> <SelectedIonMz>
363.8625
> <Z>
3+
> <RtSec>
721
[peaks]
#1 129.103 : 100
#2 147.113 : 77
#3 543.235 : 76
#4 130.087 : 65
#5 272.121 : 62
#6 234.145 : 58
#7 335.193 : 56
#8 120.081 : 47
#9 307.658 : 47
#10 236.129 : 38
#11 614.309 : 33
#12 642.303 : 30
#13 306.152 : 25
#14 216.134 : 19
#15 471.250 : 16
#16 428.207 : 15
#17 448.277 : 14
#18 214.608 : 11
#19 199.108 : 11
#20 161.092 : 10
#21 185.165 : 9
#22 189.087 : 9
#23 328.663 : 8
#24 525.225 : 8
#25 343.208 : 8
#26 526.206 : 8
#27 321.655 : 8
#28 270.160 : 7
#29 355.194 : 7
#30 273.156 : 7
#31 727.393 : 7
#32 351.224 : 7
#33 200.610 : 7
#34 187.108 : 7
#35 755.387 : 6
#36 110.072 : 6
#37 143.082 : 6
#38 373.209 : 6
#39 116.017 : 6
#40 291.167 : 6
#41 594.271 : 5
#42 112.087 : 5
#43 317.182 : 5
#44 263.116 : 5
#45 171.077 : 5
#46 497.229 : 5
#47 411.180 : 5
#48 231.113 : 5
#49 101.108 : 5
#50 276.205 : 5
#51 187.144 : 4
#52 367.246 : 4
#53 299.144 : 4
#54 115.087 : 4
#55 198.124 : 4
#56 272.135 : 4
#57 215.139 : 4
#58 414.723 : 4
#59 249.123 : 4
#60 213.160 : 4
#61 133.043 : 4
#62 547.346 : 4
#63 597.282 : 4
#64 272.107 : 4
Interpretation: C(pyrocam)KRDVITSK (moderate)
Neutral mass: 1088.566 Da
Labelled peaks: 147.113 [y(1)]; 234.145 [y(2)]; 335.193 [y(3)]; 448.277 [y(4)]; 547.346 [y(5)]; 272.107 [b(2)]; 428.207 [b(3)]; 214.608 [b(3)++]; 543.235 [b(4)]; 272.121 [b(4)++]; 642.303 [b(5)]; 321.655 [b(5)++]; 755.387 [b(6)]; 129.103 [y(1)-H2O]; 130.087 [y(1)-NH3]; 216.134 [y(2)-H2O]; 317.182 [y(3)-H2O]; 411.180 [b(3)-NH3]; 525.225 [b(4)-H2O]; 526.206 [b(4)-NH3]; 263.116 [b(4)-H2O++]; 116.017 [a(1)]; 614.309 [a(5)]; 727.393 [a(6)]; 161.092 [internal-TS-CO]; 171.077 [internal-TS-H2O]; 185.165 [internal-VI-CO]; 187.144 [internal-IT-CO]; 189.087 [internal-TS]; 213.160 [internal-VI]; 215.139 [internal-IT]; 272.135 [internal-RD]; 101.108 [imm(K)]; 112.087 [imm(R-NH3)]

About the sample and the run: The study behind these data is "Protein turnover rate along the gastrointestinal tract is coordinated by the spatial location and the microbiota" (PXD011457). Derived from Mus musculus. The sample: fraction: SAX fraction pH 11. The protease here was trypsin. Fragmentation was carried out by HCD.